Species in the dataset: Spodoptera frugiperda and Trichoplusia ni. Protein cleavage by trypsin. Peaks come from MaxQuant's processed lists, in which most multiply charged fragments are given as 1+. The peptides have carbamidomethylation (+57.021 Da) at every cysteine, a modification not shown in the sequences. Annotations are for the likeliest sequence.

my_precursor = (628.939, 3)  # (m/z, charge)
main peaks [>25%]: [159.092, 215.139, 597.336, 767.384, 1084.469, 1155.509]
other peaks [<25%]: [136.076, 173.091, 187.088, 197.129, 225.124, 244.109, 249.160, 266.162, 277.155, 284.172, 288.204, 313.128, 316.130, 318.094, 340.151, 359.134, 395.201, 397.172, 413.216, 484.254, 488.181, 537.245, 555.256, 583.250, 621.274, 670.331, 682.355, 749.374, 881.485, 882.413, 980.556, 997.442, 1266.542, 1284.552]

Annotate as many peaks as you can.
159.092 -> Imm-W | 215.139 -> a2 | 225.124 -> b2-H2O | 244.109 -> internal-GW | 266.162 -> y2-H2O | 284.172 -> y2 | 316.130 -> internal-WE | 318.094 -> internal-SDD | 340.151 -> b3-H2O | 359.134 -> internal-DGW | 395.201 -> y3-H2O | 397.172 -> b4-H2O | 413.216 -> y3 | 484.254 -> y4 | 488.181 -> internal-DGWE | 583.250 -> b5-H2O | 670.331 -> y5 | 749.374 -> y6-H2O | 767.384 -> y6 | 882.413 -> y7 | 997.442 -> y8 | 1084.469 -> y9 | 1155.509 -> y10 | 1266.542 -> y11-H2O | 1284.552 -> y11

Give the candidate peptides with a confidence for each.
ELDGWEASDDPWAEHK
Reliability: 0.99

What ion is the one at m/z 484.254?
m/z 484.254 is labelled y4, which refers to the last 4 residues (AEHK), charge 1+.

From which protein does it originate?
Baculoviral IAP repeat-containing protein 5 (LOC118264778, A0A2H1V1N5, Spodoptera frugiperda), residues 63 to 78; it is shared, with other genes numbering 1.

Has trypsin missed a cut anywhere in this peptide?
Zero missed sites.

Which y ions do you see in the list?
y2, y3, y4, y5, y6, y7, y8, y9, y10 and y11.